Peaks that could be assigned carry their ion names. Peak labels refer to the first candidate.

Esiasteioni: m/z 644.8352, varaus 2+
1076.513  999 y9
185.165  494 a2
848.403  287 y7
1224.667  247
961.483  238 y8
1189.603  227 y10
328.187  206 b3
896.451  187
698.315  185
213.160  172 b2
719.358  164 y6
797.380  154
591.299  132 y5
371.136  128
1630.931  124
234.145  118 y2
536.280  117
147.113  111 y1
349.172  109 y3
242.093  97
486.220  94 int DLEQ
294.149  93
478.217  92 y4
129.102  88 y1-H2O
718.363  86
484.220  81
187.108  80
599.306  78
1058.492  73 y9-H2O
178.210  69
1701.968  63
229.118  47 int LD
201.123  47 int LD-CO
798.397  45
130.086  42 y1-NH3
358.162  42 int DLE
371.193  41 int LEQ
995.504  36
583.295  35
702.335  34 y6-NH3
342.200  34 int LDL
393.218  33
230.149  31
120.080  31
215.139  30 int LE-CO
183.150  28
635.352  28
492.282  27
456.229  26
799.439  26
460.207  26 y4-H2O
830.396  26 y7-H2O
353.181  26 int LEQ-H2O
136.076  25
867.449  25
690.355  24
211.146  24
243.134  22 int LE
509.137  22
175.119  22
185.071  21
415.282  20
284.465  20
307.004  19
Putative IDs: {"VLDLEQLEDSK": "near certain, 99%"}
PTMs: none | Calculated monoisotopic mass: 1287.6558 Da | Error: +0.0 ppm | Explained intensity: 63% | Cleavages seen: 10 of 10 | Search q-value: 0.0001 | Neutral mass: 1287.656 Da

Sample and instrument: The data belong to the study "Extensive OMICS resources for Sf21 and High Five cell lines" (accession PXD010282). The study's record names Spodoptera frugiperda and Trichoplusia ni. Sample details: strain: High Five; material: cells; extract: tryptic peptides, high pH reversed-phase prefractionated; method: MaxQuant Andromeda peak list, HCD FTMS. Protein digestion was performed with trypsin. Fragment m/z values are singly charged equivalents where a charge could be assigned, and as recorded otherwise.